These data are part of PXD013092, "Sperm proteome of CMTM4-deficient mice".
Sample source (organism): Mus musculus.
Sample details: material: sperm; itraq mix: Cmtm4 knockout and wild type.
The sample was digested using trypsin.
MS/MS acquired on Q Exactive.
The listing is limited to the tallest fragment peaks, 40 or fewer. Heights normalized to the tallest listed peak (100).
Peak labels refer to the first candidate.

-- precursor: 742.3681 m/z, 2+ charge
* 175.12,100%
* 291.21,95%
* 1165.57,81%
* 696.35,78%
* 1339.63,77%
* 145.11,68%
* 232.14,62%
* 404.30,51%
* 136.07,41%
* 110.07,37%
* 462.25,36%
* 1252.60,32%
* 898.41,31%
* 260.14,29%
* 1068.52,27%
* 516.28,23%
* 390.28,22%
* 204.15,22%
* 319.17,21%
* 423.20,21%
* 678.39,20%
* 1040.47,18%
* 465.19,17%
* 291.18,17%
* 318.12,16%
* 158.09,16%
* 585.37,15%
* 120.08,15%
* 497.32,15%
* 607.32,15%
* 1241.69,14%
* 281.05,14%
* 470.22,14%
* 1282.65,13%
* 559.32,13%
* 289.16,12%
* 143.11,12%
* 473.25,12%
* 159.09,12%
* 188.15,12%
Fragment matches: {"175.12": "y1 +R", "696.35": "y5", "898.41": "y7 +SD", "1068.52": "y9 +GL", "1165.57": "y10 +P", "1252.60": "y11 +S", "232.14": "b1 +(itraq4)-S", "319.17": "b2 +S", "473.25": "b4 +PG", "158.09": "y1-NH3", "318.12": "y2-NH3", "465.19": "y3-NH3", "204.15": "a1", "291.18": "a2", "470.22": "int(PGLSD)", "120.08": "immonium F", "145.11": "cleaved tag"}
Possible identities: {"(itraq4)-SSPGLSDTIFC(cam)R": 0.99}
Chemical formula: C60[13C]3H102N17[15N]O21S; Calculated mass: 1482.7259 Da; Precursor mass error: -2.8 ppm; Backbone bonds with an ion: 7 of 11; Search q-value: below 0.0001; Taxon: Mus musculus; Residues whose order the peaks leave open: S6-D7, T8-C11